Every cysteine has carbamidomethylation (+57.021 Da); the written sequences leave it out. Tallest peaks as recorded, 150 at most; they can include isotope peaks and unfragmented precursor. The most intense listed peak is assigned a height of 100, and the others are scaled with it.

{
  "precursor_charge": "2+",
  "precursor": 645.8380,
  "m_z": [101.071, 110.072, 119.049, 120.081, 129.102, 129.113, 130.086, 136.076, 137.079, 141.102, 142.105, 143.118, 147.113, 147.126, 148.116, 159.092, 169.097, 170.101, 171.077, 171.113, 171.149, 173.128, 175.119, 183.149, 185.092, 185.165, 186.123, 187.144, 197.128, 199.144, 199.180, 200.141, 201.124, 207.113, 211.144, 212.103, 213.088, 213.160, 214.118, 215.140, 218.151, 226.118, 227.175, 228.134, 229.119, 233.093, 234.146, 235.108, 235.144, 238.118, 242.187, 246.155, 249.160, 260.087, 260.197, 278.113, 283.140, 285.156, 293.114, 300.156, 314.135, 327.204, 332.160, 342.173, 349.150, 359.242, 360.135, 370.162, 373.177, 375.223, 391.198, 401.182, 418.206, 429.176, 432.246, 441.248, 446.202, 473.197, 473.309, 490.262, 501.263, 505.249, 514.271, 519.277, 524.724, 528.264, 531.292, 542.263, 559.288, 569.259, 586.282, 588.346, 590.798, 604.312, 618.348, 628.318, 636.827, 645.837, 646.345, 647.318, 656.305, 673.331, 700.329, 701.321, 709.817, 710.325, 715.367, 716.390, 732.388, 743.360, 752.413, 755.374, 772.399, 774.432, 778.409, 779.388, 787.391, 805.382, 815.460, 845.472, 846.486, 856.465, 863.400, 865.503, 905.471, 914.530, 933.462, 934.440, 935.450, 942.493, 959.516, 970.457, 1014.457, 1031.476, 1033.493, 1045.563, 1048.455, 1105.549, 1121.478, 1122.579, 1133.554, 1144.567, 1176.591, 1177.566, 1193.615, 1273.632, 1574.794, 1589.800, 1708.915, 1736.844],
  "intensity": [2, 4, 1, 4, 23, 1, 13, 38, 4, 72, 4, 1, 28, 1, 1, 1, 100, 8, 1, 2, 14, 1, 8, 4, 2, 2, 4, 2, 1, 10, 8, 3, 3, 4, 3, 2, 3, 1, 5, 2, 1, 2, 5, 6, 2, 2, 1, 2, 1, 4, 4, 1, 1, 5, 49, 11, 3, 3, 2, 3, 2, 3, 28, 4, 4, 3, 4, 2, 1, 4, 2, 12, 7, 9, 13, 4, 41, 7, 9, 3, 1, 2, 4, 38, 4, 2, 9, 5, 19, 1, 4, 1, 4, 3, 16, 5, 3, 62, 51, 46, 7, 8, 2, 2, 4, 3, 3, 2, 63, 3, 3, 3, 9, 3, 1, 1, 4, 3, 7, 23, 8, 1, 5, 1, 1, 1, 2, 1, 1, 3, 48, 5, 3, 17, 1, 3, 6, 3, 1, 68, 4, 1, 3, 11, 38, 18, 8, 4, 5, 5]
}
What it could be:
1. PAYNINVSGDIK (confident, 99%)
Modified residues: none | Formula: C57H91N15O19 | Monoisotopic mass: 1289.6616 Da | Precursor mass error: -0.1 ppm | Backbone bonds with an ion: 11 of 11 | Neutral mass: 1289.661 Da | Order not shown by the fragments: none
Fragment ions: 169.097 b2 | 141.102 a2 | 1122.579 y10 | 732.388 y7 | 645.837 precursor^2 | 260.197 y2 | 959.516 y9 | 446.202 b4 | 1193.615 y11 | 519.277 y5 | 136.076 immonium Y | 147.113 y1 | 332.160 b3 | 845.472 y8 | 129.102 y1-H2O | 559.288 b5 | 1031.476 b10 | 618.348 y6 | 432.246 y4 | 130.086 y1-NH3 | 278.113 internal YN | 429.176 b4-NH3 | 531.292 a5 | 772.399 b7 | 673.331 b6 | 170.101 b2 13C | 656.305 b6-NH3 | 418.206 a4 | 228.134 internal NI | 542.263 b5-NH3 | 214.118 internal NV | 260.087 internal SGD | 349.150 internal AYN | 207.113 internal AY-CO | 142.105 a2 13C | 242.187 y2-H2O | 186.123 internal NV-CO | 375.223 y3 | 441.248 internal NINV | 137.079 immonium Y 13C | 715.367 y7-NH3 | 200.141 internal NI-CO | 201.124 internal DI-CO | 755.374 b7-NH3 | 1014.457 b10-NH3 | 1176.591 y11-NH3 | 1105.549 y10-NH3 | 942.493 y9-NH3 | 636.827 precursor-H2O^2 | 327.204 internal INV | 391.198 internal YNI | 235.108 internal AY | 229.119 internal DI | 148.116 y1 13C | 501.263 y5-H2O | 1144.567 b11

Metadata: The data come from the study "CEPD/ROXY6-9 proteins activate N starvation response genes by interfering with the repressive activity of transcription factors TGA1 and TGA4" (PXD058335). This one is from Arabidopsis thaliana. Experimental condition: strain: Col-0; material: root; treatment: biotin 150 µM, 1 h; extract: streptavidin pull-down of biotinylated proteins. Digestion protease: trypsin. Note that the instrument was Q Exactive HF. Note that fragments of known charge are reported as if singly charged.